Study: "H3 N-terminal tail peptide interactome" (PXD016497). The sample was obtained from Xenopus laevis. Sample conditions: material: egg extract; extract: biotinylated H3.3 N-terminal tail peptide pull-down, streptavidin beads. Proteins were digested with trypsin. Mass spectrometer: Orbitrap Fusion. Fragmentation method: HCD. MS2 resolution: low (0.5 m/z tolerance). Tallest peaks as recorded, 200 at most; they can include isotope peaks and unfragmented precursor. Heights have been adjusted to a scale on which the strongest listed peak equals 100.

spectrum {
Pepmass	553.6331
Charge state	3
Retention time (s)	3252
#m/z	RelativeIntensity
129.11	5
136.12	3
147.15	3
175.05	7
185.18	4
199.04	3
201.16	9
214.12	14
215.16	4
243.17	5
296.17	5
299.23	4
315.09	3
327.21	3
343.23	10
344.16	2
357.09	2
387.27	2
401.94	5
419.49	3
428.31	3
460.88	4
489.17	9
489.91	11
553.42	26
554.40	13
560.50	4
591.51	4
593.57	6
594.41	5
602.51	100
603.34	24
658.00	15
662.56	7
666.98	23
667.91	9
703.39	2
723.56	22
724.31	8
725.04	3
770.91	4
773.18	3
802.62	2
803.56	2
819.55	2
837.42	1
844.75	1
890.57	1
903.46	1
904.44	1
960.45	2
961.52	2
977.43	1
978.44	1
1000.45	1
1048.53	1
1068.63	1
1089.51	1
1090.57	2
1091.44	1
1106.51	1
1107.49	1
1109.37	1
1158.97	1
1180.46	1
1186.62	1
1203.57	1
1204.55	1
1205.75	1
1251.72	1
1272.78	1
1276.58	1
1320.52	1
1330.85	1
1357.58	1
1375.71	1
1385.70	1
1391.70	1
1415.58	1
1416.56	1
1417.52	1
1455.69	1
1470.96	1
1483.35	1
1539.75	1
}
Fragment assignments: 175.05 is y1 | 296.17 is y4 2+ | 460.88 is y7 2+ | 489.17 is y8 2+ | 602.51 is y10 2+ | 666.98 is y11 2+ | 723.56 is y12 2+ | 773.18 is y13 2+ | 214.12 is b3 | 327.21 is b4 | 703.39 is y5-NH3 | 593.57 is y10-H2O 2+ | 658.00 is y11-H2O 2+ | 299.23 is a4 | 428.31 is a5
Sequences that fit:
1) GGVLEPEGTVEIRFR 0.99
Molecular formula: C73H119N21O23
Calculated monoisotopic mass: 1657.8788 Da
Mass error: -0.8 ppm
Bond coverage: 8 of 14
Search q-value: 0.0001
Protein match: acetyl-CoA carboxylase (LOC108715603, A0A1L8HZX3)